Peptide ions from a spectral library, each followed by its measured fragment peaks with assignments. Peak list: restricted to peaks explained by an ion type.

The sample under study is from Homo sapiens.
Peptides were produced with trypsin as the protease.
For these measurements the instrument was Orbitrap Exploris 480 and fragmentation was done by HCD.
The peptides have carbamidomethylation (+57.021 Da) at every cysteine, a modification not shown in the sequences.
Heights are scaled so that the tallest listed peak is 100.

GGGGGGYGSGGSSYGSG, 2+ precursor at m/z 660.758
115.05 -- 11 [b2]
136.08 -- 100 [Y immonium]
145.06 -- 51 [y2-H2O]
163.07 -- 48 [y2]
172.07 -- 5 [b3]
202.08 -- 37 [y3-H2O]
220.09 -- 17 [y3]
286.12 -- 9 [b5]
308.12 -- 5 [internal YGS]
343.13 -- 6 [b6]
365.14 -- 7 [y4-H2O]
478.21 -- 16 [a7]
488.19 -- 19 [b7-H2O]
506.20 -- 7 [b7]
545.21 -- 15 [b8-H2O]
632.24 -- 9 [b9-H2O]
707.26 -- 6 [b10]
851.32 -- 6 [b12]
920.35 -- 18 [b13-H2O]
938.37 -- 11 [b13]
Posterior probability: 0.99

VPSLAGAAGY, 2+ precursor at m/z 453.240
129.07 -- 5 [internal AG]
136.08 -- 96 [Y immonium]
169.13 -- 5 [a2]
182.08 -- 100 [y1]
185.09 -- 6 [internal PS]
197.13 -- 6 [b2]
200.10 -- 5 [internal AGA]
239.10 -- 55 [y2]
242.15 -- 4 [internal LAG]
266.15 -- 3 [b3-H2O]
271.14 -- 3 [internal AGAA]
280.17 -- 7 [internal PSL-H2O]
284.16 -- 6 [b3]
298.18 -- 11 [internal PSL]
310.14 -- 3 [y3]
397.24 -- 5 [b4]
426.23 -- 4 [internal PSLAG]
468.28 -- 3 [b5]
497.27 -- 16 [internal PSLAGA]
525.30 -- 10 [b6]
568.34 -- 12 [a7]
578.33 -- 3 [b7-H2O]
596.34 -- 18 [b7]
667.39 -- 4 [b8]
724.39 -- 6 [b9]
Posterior probability: 0.99

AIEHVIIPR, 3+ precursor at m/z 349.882
110.07 -- 44 [H immonium]
112.09 -- 4 [R-NH3 immonium]
157.13 -- 84 [a2]
158.09 -- 5 [y1-NH3]
175.12 -- 27 [y1]
185.13 -- 9 [b2]
185.16 -- 4 [internal VI-CO]
209.14 -- 14 [internal HV-CO]
213.16 -- 3 [internal VI]
237.13 -- 14 [internal HV]
239.11 -- 8 [internal EH-CO]
249.10 -- 50 [internal EH-H2O]
255.14 -- 25 [y2-NH3]
267.11 -- 53 [internal EH]
272.17 -- 50 [y2]
348.17 -- 14 [internal EHV-H2O]
362.18 -- 5 [internal IEH-H2O]
366.18 -- 18 [internal EHV]
367.74 -- 52 [y6^2]
380.19 -- 15 [internal IEH]
385.26 -- 31 [y3]
423.25 -- 19 [y7-H2O^2]
432.26 -- 11 [y7^2]
451.23 -- 9 [b4]
479.26 -- 9 [internal IEHV]
488.80 -- 8 [y8^2]
498.34 -- 99 [y4]
522.30 -- 4 [a5]
550.30 -- 13 [b5]
597.41 -- 100 [y5]
734.47 -- 16 [y6]
Posterior probability: 0.99

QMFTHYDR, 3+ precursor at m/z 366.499
110.07 -- 100 [H immonium]
112.09 -- 9 [R-NH3 immonium]
120.08 -- 95 [F immonium]
136.08 -- 37 [Y immonium]
175.12 -- 82 [y1]
239.11 -- 20 [internal TH]
242.10 -- 15 [b2-H2O]
290.15 -- 21 [y2]
295.64 -- 92 [y4^2]
314.14 -- 10 [b5-H2O^2]
346.16 -- 51 [y5^2]
360.50 -- 22 [precursor-H2O^3]
419.70 -- 26 [y6^2]
453.21 -- 100 [y3]
590.27 -- 43 [y4]
691.32 -- 19 [y5]
Posterior probability: 0.99